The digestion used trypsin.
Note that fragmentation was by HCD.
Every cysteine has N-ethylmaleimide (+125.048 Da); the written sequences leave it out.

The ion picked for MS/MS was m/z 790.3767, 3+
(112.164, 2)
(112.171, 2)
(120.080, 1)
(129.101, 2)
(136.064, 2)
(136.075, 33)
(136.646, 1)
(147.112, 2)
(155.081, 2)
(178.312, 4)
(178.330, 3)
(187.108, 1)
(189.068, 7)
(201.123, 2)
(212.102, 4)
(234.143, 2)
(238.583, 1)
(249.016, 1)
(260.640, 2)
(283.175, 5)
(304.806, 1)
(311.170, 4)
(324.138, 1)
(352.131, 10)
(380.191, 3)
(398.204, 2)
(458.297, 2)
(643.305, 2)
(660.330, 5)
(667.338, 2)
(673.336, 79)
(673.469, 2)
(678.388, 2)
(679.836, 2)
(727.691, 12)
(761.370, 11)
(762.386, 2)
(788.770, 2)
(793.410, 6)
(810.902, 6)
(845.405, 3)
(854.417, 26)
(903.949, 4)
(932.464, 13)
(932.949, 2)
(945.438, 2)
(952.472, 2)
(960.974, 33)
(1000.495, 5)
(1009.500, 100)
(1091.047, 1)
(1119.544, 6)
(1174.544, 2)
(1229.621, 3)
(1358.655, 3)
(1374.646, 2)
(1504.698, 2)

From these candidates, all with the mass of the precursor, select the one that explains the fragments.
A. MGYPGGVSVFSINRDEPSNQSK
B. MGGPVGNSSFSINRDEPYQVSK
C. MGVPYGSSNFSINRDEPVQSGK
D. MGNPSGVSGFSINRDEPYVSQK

Chosen: A (MGYPGGVSVFSINRDEPSNQSK).

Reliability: secure
Assignments:
ion	m/z
y19^2	1009.50
y19^3	673.34
Y immonium	136.08
y18^2	960.97
y15^2	854.42
y17^2	932.46
y20^3	727.69
y13^2	761.37
b3	352.13
b2	189.07
y21^2	1119.54
y14^2	810.90
y19-H2O^2	1000.50
y6	660.33
int(PGGV)	311.17
int(PGG)	212.10
y16^2	903.95
y15-H2O^2	845.41
y10	1174.54
int(PGGVS)	398.20
y12	1374.65
y13-NH3	1504.70
y1	147.11
int(SI)	201.12
y2	234.14
int(PG)	155.08
y18-NH3^2	952.47
y6-NH3	643.31
y1-H2O	129.10
int(VS)	187.11
a3	324.14
F immonium	120.08